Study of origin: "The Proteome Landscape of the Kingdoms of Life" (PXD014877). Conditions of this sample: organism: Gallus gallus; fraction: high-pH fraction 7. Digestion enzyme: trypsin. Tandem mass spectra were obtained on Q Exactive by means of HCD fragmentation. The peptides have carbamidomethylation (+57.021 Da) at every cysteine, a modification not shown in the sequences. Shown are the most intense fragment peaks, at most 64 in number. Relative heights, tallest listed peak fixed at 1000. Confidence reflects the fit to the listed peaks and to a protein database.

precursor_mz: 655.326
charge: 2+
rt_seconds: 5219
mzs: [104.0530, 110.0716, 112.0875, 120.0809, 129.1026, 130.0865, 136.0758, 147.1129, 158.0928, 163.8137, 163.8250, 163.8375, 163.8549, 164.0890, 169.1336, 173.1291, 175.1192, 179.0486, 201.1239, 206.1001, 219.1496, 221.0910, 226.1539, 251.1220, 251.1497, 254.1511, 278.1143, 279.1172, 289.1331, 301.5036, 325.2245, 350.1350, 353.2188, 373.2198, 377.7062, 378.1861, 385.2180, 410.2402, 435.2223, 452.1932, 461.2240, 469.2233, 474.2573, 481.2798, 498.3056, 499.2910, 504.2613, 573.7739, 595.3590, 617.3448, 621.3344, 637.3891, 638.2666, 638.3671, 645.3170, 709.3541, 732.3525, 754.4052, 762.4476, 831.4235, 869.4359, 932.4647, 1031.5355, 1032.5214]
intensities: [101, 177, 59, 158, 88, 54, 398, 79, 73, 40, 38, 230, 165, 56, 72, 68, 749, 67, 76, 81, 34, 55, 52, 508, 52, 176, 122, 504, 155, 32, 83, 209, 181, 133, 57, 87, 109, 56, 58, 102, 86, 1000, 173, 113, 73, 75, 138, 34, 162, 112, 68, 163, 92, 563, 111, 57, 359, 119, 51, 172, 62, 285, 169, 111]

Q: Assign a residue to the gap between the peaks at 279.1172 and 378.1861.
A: It works out to 99.0689, which fits valine (V) (residue mass 99.0684).

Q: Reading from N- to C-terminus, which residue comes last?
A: Lysine [K].

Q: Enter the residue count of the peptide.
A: Number of residues: 12.

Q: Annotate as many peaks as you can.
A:
- 251.1220: a2
- 279.1172: b2
- 732.3525: y7
- 932.4647: y9
- 474.2573: y4
- 831.4235: y8
- 1031.5355: y10
- 120.0809: F immonium
- 645.3170: y6
- 104.0530: M immonium
- 129.1026: y1-H2O
- 378.1861: b3
- 461.2240: b4-H2O
- 147.1129: y1
- 130.0865: y1-NH3

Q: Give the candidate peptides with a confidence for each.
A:
1. MFVTVSGNPTEK	99%

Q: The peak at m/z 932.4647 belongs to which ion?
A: That's y9 at m/z 932.4647, in other words the last 9 residues (TVSGNPTEK), charge 1+.

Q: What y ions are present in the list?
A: y1, y4, y6, y7, y8, y9 and y10.